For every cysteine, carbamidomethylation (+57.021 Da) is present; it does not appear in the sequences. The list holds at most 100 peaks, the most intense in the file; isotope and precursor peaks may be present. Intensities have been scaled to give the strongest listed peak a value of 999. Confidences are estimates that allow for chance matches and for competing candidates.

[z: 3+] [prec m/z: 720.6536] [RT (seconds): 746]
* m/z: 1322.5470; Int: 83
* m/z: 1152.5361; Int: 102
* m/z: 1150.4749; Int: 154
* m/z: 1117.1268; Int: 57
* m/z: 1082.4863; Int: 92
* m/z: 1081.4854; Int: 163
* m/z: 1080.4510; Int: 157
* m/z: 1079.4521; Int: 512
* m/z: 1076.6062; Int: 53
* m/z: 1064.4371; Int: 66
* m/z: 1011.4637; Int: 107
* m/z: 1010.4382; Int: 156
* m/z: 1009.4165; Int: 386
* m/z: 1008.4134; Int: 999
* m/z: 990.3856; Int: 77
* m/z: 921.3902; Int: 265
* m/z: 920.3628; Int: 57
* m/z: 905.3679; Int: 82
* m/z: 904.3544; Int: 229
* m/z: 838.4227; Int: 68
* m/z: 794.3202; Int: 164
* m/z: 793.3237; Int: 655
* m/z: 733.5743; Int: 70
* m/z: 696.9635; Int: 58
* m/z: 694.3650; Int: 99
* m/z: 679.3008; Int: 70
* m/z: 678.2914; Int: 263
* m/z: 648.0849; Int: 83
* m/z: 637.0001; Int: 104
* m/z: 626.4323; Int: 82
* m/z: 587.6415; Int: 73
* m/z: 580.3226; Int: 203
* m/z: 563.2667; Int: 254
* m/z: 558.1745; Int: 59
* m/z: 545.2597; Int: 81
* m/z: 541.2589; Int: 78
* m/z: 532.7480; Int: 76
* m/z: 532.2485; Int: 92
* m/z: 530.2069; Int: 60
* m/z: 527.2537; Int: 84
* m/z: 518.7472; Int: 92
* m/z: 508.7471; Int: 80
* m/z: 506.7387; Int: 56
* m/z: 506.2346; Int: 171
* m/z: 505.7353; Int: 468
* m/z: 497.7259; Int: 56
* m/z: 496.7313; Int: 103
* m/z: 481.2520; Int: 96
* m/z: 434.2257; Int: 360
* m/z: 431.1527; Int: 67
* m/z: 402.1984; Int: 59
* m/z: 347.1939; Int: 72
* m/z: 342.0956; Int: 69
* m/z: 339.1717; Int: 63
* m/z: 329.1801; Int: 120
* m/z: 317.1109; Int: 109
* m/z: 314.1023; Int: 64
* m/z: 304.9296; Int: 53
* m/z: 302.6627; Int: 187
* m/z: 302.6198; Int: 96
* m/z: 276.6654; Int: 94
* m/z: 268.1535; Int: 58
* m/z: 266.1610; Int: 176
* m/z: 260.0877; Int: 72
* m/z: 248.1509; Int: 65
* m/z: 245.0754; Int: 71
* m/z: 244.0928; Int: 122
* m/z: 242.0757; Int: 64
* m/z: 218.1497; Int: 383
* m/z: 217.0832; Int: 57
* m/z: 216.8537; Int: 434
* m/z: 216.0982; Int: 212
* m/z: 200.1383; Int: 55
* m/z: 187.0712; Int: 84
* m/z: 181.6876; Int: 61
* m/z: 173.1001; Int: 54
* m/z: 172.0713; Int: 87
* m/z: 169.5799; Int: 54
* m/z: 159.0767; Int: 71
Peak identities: y2+ +AK at 218.1497; y3+ +E at 347.1939; y4+ +S at 434.2257; y5+ +E at 563.2667; y6+ +D at 678.2914; y7+ +D at 793.3237; y8+ +Q at 921.3902; y9+ +S at 1008.4134; y10+ +A at 1079.4521; y11+ +A at 1150.4749; y13+ +GD at 1322.5470; b2+ +HK at 266.1610; b4+ +SQ at 481.2520; b5+ +V at 580.3226; b6+ +N at 694.3650; b8+ +GS at 838.4227; b10++ +GD at 505.7353; b11+ +A at 1081.4854; b11++ at 541.2589; b12+ +A at 1152.5361; y2-H2O+ at 200.1383; y3-H2O+ at 329.1801; y5-H2O+ at 545.2597; y8-NH3+ at 904.3544; y9-H2O+ at 990.3856; b2-H2O+ at 248.1509; b6-NH3++ at 339.1717; b10-H2O++ at 496.7313; b11-H2O++ at 532.2485; int AS at 159.0767; int NG at 172.0713; int DA at 187.0712; int SQ at 216.0982; int ES at 217.0832; int SGD-H2O at 242.0757; int QD at 244.0928; int DE at 245.0754; int SGD at 260.0877; int GSGD at 317.1109; b10++ 13C at 506.2346; b10++ 13C2 at 506.7387; b11-H2O++ 13C at 532.7480; y6+ 13C at 679.3008; y7+ 13C at 794.3202; y9+ 13C at 1009.4165; y10+ 13C at 1080.4510; b11+ 13C at 1082.4863
Sequence: HKSQVNGSGDAASQDDESEAK, 99%
Modified residues: none | Formula: C84H134N28O39 | Mass error: +1.2 ppm | Intensity explained: 75% | Precursor neutral mass: 2158.939 Da | Order taken from the database: H1-K2, S3-Q4, G7-S8, G9-D10, A20-K21

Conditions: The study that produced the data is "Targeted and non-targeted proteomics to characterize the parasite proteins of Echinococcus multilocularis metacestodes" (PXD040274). Sample organism: Echinococcus multilocularis. Sample conditions: material: metacestode vesicle tissue; method: nanoLC C18, Q Exactive, data-dependent label-free. Protein digestion was performed with trypsin. Peptide fragmentation: HCD.